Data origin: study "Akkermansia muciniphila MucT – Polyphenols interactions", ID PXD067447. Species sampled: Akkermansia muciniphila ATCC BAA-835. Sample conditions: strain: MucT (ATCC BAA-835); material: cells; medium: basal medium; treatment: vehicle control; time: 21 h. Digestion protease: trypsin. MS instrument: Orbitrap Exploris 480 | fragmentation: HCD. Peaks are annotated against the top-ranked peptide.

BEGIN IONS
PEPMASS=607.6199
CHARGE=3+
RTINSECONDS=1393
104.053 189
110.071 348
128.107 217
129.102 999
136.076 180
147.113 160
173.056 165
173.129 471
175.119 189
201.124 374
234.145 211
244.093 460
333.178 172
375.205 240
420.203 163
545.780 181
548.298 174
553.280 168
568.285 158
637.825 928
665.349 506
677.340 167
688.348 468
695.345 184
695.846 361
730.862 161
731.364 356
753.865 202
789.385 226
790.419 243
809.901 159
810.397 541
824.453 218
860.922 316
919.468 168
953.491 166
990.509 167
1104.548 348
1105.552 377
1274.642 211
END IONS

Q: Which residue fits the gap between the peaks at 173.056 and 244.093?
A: Observed difference: 71.037. Matching residue: alanine (A). Residue mass: 71.037.

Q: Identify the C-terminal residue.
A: Lysine (K).

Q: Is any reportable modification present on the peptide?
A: No, none.

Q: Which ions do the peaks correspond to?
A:
| m/z | ion |
|---|---|
| 147.113 | y1 |
| 234.145 | y2 |
| 824.453 | y8 |
| 953.491 | y9 |
| 545.780 | y10²⁺ |
| 1274.642 | y12 |
| 637.825 | y12²⁺ |
| 688.348 | y13²⁺ |
| 753.865 | y14²⁺ |
| 789.385 | y15²⁺ |
| 173.056 | b2 |
| 244.093 | b3 |
| 129.102 | y1-H2O |
| 104.053 | imm(M) |
| 110.071 | imm(H) |
| 136.076 | imm(Y) |

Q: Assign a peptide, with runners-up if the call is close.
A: GDAAMTPSHEGVASYLSK (prob. 99%)